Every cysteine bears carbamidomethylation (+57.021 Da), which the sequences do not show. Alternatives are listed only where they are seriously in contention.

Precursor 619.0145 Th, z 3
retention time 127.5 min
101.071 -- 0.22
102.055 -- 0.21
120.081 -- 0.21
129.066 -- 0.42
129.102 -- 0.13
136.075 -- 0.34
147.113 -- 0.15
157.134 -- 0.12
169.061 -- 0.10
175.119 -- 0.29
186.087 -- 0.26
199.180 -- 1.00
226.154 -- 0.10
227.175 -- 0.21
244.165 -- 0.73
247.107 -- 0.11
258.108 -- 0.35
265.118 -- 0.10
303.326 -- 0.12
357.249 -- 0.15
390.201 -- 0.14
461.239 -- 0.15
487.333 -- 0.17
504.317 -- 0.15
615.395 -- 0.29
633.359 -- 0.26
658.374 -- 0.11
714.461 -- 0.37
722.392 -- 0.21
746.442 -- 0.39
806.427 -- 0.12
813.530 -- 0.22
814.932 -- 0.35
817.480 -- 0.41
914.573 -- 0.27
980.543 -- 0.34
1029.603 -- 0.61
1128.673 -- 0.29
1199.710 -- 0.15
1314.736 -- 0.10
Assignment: IIGQDEAVDTVVQAIKR (near certain)
Modifications: none
Calculated mass: 1854.0211 Da
Mass error: +0.3 ppm
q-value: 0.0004
Neutral mass: 1854.022 Da
Ion assignments:
101.071 -- 0.22 imm Q
102.055 -- 0.21 imm E
120.081 -- 0.21 ?
129.066 -- 0.42 ?
129.102 -- 0.13 ?
136.075 -- 0.34 ?
147.113 -- 0.15 ?
157.134 -- 0.12 ?
169.061 -- 0.10 ?
175.119 -- 0.29 y1
186.087 -- 0.26 int(GQ)
199.180 -- 1.00 a2
226.154 -- 0.10 ?
227.175 -- 0.21 b2
244.165 -- 0.73 ?
247.107 -- 0.11 ?
258.108 -- 0.35 ?
265.118 -- 0.10 ?
303.326 -- 0.12 ?
357.249 -- 0.15 ?
390.201 -- 0.14 ?
461.239 -- 0.15 ?
487.333 -- 0.17 y4
504.317 -- 0.15 ?
615.395 -- 0.29 y5
633.359 -- 0.26 ?
658.374 -- 0.11 ?
714.461 -- 0.37 y6
722.392 -- 0.21 y13²⁺
746.442 -- 0.39 ?
806.427 -- 0.12 y15-NH3²⁺
813.530 -- 0.22 y7
814.932 -- 0.35 y15²⁺
817.480 -- 0.41 ?
914.573 -- 0.27 y8
980.543 -- 0.34 ?
1029.603 -- 0.61 y9
1128.673 -- 0.29 y10
1199.710 -- 0.15 y11
1314.736 -- 0.10 ?

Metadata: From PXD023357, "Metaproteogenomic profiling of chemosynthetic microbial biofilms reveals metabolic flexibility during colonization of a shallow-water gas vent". The sample: organism: microbial mat metagenome (Epsilon- and Gammaproteobacteria); material: filamentous microbial biofilm; setting: shallow-water marine gas vent, about 3 m depth; extract: total protein, Laemmli buffer and urea, in-gel trypsin digest; method: label-free nanoLC-MS/MS, C18, Q Exactive HF, data-dependent acquisition. Digestion of the proteins employed trypsin.